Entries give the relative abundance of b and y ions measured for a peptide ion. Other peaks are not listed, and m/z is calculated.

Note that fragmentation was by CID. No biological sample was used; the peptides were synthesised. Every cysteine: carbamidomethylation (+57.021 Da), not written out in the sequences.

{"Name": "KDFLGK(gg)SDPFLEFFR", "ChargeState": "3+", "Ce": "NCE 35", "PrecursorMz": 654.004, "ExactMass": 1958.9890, "masses": [244.129,322.187,356.195,391.198,402.224,429.729,445.740,469.256,478.255,503.254,504.282,535.769,551.780,561.303,579.285,598.298,625.314,681.856,700.354,711.382,728.865,746.378,785.407,803.441,819.912,858.451,890.473,893.446,916.454,955.504,1005.500,1070.531,1157.563], "heights": [6,4,2,4,5,1,5,23,100,41,20,8,7,7,14,49,37,14,3,50,10,21,5,9,3,18,5,4,18,46,50,3,4], "assignment": ["b(2)","y(2)","y(5)++","b(3)","b(6)++","y(6)++","b(7)++","y(3)","y(7)++","b(8)++","b(4)","y(8)++","b(9)++","b(5)","y(9)++","y(4)","b(10)++","b(11)++","y(10)++","y(5)","y(11)++","b(12)++","y(12)++","b(6)","b(13)++","y(6)","b(7)","b(14)++","y(14)++","y(7)","b(8)","y(8)","y(9)"]}

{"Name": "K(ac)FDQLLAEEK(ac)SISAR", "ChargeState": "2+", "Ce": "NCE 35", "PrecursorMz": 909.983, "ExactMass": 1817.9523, "masses": [318.181,333.188,433.208,446.272,516.770,533.304,561.267,629.854,643.835,674.351,693.883,703.410,751.396,787.435,832.452,858.472,961.495,987.515,1032.532,1116.557,1145.616,1258.700,1286.663,1373.695,1386.759,1486.779,1501.786,1573.811,1644.848], "heights": [4,40,10,18,1,55,11,3,1,29,2,32,3,45,51,25,62,24,100,17,60,16,33,11,5,18,11,8,4], "assignment": ["b(2)","y(3)","b(3)","y(4)","y(9)++","y(5)","b(4)","y(11)++","b(10)++","b(5)","y(12)++","y(6)","y(13)++","b(6)","y(7)","b(7)","y(8)","b(8)","y(9)","b(9)","y(10)","y(11)","b(10)","b(11)","y(12)","b(12)","y(13)","b(13)","b(14)"]}

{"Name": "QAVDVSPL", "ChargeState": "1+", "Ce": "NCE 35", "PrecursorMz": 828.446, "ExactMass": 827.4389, "masses": [299.171,316.187,414.198,415.255,513.267,530.282,600.299,629.350,697.352], "heights": [4,8,24,3,37,8,100,6,5], "assignment": ["b(3)","y(3)","b(4)","y(4)","b(5)","y(5)","b(6)","y(6)","b(7)"]}

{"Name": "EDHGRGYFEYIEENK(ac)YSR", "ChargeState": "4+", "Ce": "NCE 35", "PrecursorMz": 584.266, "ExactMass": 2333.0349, "masses": [175.119,213.111,262.151,298.164,355.185,419.706,425.214,456.539,484.228,499.553,540.770,542.567,546.231,595.258,627.762,632.636,637.283,684.304,691.638,709.363,720.648,735.671,748.826,813.347,838.405,870.368,870.399,955.421,967.448], "heights": [1,2,13,3,9,9,50,6,5,10,1,10,6,11,25,2,100,16,13,14,9,2,34,14,7,9,5,10,4], "assignment": ["y(1)","y(3)++","y(2)","y(4)++","y(5)++","y(6)++","y(3)","b(11)+++","y(7)++","b(12)+++","y(8)++","b(13)+++","b(9)++","b(5)","b(10)++","y(14)+++","b(15)+++","b(11)++","b(16)+++","y(5)","b(17)+++","y(17)+++","b(12)++","b(13)++","y(6)","b(14)++","y(13)++","b(15)++","y(7)"]}

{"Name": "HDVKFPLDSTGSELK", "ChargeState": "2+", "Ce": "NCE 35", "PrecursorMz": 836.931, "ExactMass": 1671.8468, "masses": [253.093,260.197,352.162,480.257,533.293,597.306,599.299,627.325,634.341,661.354,707.336,710.888,721.373,724.378,763.878,768.401,949.484,952.489,1039.521,1046.536,1140.568,1193.605,1321.700,1413.664,1420.768,1526.749,1535.795], "heights": [14,2,13,10,2,2,2,13,4,2,9,14,34,2,16,13,3,23,2,100,2,51,22,6,30,2,2], "assignment": ["b(2)","y(2)","b(3)","b(4)","y(5)","y(11)++","b(11)++","b(5)","y(6)","y(12)++","b(13)++","y(13)++","y(7)","b(6)","b(14)++","y(14)++","y(9)","b(8)","b(9)","y(10)","b(10)","y(11)","y(12)","b(13)","y(13)","b(14)","y(14)"]}

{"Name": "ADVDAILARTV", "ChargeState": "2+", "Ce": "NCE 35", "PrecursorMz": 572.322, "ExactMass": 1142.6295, "masses": [187.071,219.134,286.140,375.235,401.167,446.272,463.259,472.204,479.290,513.783,536.803,559.356,585.288,672.440,698.372,743.477,769.409,858.504,925.510,957.573,1026.558], "heights": [1,29,4,42,7,63,29,20,5,100,3,62,28,24,43,8,30,9,73,1,14], "assignment": ["b(2)","y(2)","b(3)","y(3)","b(4)","y(4)","b(9)++","b(5)","y(9)++","b(10)++","y(10)++","y(5)","b(6)","y(6)","b(7)","y(7)","b(8)","y(8)","b(9)","y(9)","b(10)"]}

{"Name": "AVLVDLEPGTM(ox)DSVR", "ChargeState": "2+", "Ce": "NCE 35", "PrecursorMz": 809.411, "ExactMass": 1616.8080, "masses": [284.197,383.265,476.246,498.292,611.376,623.282,667.816,724.329,740.419,781.351,878.404,995.541,1007.446,1120.530,1142.576,1235.557,1334.626,1443.704], "heights": [2,2,1,3,7,2,2,5,47,3,100,1,17,6,1,10,2,1], "assignment": ["b(3)","b(4)","y(4)","b(5)","b(6)","y(5)","y(12)++","y(6)","b(7)","y(7)","y(8)","b(10)","y(9)","y(10)","b(11)","y(11)","y(12)","b(14)"]}

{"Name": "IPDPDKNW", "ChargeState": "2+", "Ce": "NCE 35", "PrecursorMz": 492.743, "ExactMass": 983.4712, "masses": [205.097,211.144,319.140,326.171,330.161,387.674,423.224,436.201,447.235,538.251,562.262,659.315,666.346,774.342,780.389,871.394], "heights": [4,5,3,14,2,8,2,100,4,2,3,33,7,16,2,9], "assignment": ["y(1)","b(2)","y(2)","b(3)","y(5)++","y(6)++","b(4)","y(7)++","y(3)","b(5)","y(4)","y(5)","b(6)","y(6)","b(7)","y(7)"]}

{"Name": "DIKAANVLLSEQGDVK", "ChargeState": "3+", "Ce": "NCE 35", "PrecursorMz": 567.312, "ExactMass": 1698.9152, "masses": [209.618,214.629,229.118,246.181,273.648,338.169,356.703,357.213,361.208,381.685,413.245,418.230,428.250,438.227,469.787,494.769,499.287,513.303,544.303,546.288,577.824,601.325,613.330,641.854,670.364,672.362,675.331,712.399,727.878,736.409,762.363,777.412,792.951,825.483,875.447,938.567,988.531,1025.599], "heights": [2,3,10,16,4,6,35,13,8,15,24,33,11,33,86,38,17,45,16,42,4,3,19,20,18,17,34,35,52,47,100,57,10,45,25,17,4,3], "assignment": ["y(4)++","b(4)++","b(2)","y(2)","y(5)++","y(6)++","b(7)++","b(3)","y(3)","y(7)++","b(8)++","y(4)","b(4)","y(8)++","b(9)++","y(9)++","b(5)","b(10)++","y(10)++","y(5)","b(11)++","y(11)++","b(6)","b(12)++","b(13)++","y(13)++","y(6)","b(7)","b(14)++","y(14)++","y(7)","b(15)++","y(15)++","b(8)","y(8)","b(9)","y(9)","b(10)"]}

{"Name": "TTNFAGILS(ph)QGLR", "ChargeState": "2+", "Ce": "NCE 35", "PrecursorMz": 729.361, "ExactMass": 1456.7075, "masses": [288.203,317.146,345.224,377.186,433.728,462.239,464.214,473.283,497.758,535.251,571.292,592.273,628.313,640.281,678.837,705.357,753.365,818.441,866.450,923.471,985.439,994.508,1113.498,1141.577,1170.519,1255.620,1283.603], "heights": [7,8,17,1,4,2,19,24,4,28,14,16,46,62,16,49,47,12,18,100,2,48,3,18,2,4,9], "assignment": ["y(2)","b(3)","y(3)","y(6)++","y(7)++","y(8)++","b(4)","y(4)","y(9)++","b(5)","y(10)++","b(6)","y(11)++","y(5)","y(12)++","b(7)","y(6)","b(8)","y(7)","y(8)","b(9)","y(9)","b(10)","y(10)","b(11)","y(11)","b(12)"]}